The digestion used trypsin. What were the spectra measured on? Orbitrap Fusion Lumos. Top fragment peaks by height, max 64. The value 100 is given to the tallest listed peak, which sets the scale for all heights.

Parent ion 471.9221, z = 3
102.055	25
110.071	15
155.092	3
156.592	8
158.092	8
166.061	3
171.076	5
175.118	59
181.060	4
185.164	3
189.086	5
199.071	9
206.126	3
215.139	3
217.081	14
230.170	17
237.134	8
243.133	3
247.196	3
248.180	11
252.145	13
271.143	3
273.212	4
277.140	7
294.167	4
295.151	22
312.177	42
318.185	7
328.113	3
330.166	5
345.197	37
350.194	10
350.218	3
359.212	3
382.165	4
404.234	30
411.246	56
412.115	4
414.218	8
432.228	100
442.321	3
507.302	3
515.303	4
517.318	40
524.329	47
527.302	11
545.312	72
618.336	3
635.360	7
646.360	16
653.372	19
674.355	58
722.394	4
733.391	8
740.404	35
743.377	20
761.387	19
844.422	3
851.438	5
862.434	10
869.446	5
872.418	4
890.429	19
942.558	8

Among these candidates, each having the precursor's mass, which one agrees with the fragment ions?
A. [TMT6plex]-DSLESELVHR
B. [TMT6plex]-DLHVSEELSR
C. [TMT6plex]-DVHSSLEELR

[TMT6plex]-DSLESELVHR, option A. Matched b and y ions per candidate: 15 for A, 2 for B and 2 for C.

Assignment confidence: 99%
Matched peaks:
102.055 imm E
110.071 imm H
156.592 y2^2
158.092 y1-17
175.118 y1
189.086 internal ES-28
199.071 internal ES-18
206.126 y3^2
215.139 internal LE-28
217.081 internal ES
230.170 intact tag
237.134 internal VH
243.133 internal LE
294.167 y2-18
295.151 y2-17
312.177 y2
318.185 y5-18^2
330.166 internal SLE
345.197 b1
350.218 internal LVH
404.234 a2
411.246 y3
414.218 b2-18
432.228 b2
507.302 y4-17
517.318 a3
524.329 y4
527.302 b3-18
545.312 b3
635.360 y5-18
646.360 a4
653.372 y5
674.355 b4
722.394 y6-18
733.391 a5
740.404 y6
743.377 b5-18
761.387 b5
851.438 y7-18
862.434 a6
869.446 y7
872.418 b6-18
890.429 b6